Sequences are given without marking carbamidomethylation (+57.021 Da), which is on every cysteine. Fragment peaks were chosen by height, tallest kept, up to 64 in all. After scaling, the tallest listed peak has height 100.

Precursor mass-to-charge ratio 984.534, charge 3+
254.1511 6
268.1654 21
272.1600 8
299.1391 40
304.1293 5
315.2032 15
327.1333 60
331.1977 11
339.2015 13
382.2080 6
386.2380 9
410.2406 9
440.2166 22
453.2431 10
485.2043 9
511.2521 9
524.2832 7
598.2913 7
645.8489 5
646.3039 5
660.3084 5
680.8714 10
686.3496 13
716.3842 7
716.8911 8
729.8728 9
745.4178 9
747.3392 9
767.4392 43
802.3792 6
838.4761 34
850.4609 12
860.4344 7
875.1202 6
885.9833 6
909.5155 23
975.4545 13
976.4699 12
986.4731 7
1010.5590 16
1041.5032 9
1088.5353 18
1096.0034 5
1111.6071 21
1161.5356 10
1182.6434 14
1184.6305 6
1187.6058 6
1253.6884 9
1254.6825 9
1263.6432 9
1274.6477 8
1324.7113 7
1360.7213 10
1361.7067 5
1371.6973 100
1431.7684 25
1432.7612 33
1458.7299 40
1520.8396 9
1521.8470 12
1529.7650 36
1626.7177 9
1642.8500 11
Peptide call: VKAFLADPSAFAAAAPVAAATTAAPAAAAAPAK - good
PTMs: none
Intensity explained: 40%
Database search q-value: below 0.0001
Neutral mass: 2950.580 Da
Residues whose order the peaks leave open: V1-D7, P8-A14, P16-V17, P25-A29, P31-K33
Explained peaks:
internal APV	268.1654
y3+	315.2032
internal AAPV	339.2015
internal PAAAA	382.2080
y4+	386.2380
internal PVAAA	410.2406
internal PAAAAA	453.2431
b14++	680.8714
b15++	716.3842
b15++ 13C	716.8911
b7+	745.4178
y9+	767.4392
y10+	838.4761
y11+	909.5155
y12+	1010.5590
y13+	1111.6071
y14+	1182.6434
y15+	1253.6884
y15+ 13C	1254.6825
y16+	1324.7113
b14+	1360.7213
b15+	1431.7684
b15+ 13C	1432.7612
y18+	1520.8396
y18+ 13C	1521.8470
Likely interfering peptide: YYIASPSVLDITAEDPSK, charge 2, m/z 984.99; its peaks: b2+ 327.1333, y3+ 331.1977, b3+ 440.2166, b4+ 511.2521, y6+ 646.3039, y8+ 860.4344, y9+ 975.4545, y11+ 1187.6058, y12+ 1274.6477, y13+ 1371.6973, y14+ 1458.7299, y15+ 1529.7650, y16+ 1642.8500

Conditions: The biological source of the sample is Cricetulus griseus. Recorded for this sample: strain: CHO-K1 (monoclonal antibody producing); material: cells; medium: SFM-II; treatment: 37 °C (no shift). Protein digestion was performed with trypsin. Note that the data were acquired on Orbitrap Eclipse with HCD fragmentation.